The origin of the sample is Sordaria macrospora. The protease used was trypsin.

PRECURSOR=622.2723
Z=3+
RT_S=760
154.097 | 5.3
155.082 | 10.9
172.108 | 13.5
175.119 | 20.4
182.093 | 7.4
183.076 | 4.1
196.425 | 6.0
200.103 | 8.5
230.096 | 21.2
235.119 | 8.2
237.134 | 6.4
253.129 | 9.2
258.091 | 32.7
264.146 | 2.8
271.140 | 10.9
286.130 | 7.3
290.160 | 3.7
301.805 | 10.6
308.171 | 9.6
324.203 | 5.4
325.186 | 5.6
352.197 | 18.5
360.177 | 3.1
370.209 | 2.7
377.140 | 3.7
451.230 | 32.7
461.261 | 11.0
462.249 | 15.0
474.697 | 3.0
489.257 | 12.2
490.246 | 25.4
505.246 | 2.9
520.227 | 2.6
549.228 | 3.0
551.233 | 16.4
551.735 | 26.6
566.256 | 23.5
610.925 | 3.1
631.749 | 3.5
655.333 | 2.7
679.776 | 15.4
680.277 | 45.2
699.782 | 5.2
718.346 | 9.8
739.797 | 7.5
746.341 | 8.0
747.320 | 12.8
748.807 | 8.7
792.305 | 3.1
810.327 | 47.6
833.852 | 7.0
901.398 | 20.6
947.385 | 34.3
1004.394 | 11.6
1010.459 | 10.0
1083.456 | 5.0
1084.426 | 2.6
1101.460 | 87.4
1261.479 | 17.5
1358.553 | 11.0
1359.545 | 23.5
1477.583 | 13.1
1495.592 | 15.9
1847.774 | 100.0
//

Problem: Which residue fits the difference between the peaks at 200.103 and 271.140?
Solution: The residue mass of alanine (A) is 71.037, which matches the gap of 71.037.

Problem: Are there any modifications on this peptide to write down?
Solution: Yes. Modification(s): carbamidomethylation on C7.

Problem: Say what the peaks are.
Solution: y1 at 175.119, y3 at 451.230, y4 at 566.256, y6 at 810.327, y7 at 947.385, y9 at 1101.460, y9^2 at 551.233, y10 at 1261.479, y11 at 1358.553, y11^2 at 679.776, y12 at 1495.592, b2 at 200.103, b3 at 271.140, b4 at 370.209, y4-NH3 at 549.228, y9-H2O at 1083.456, y9-NH3 at 1084.426, y12-H2O at 1477.583, y12-NH3^2 at 739.797, b2-H2O at 182.093, b2-NH3 at 183.076, b3-H2O at 253.129, b4-H2O at 352.197, b5-H2O at 489.257, b5-NH3 at 490.246, b7-H2O at 746.341, b7-NH3 at 747.320, b9-NH3 at 901.398, a2 at 172.108, int. PG at 155.082, int. PC(+57.02)-CO at 230.096, int. HP at 235.119, int. VH at 237.134, int. PC(+57.02) at 258.091, int. AVH at 308.171

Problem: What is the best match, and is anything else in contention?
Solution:
  QAAVHPC(+57.02)PGHEDDFER, 99%

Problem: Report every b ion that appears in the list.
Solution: b2, b3 and b4.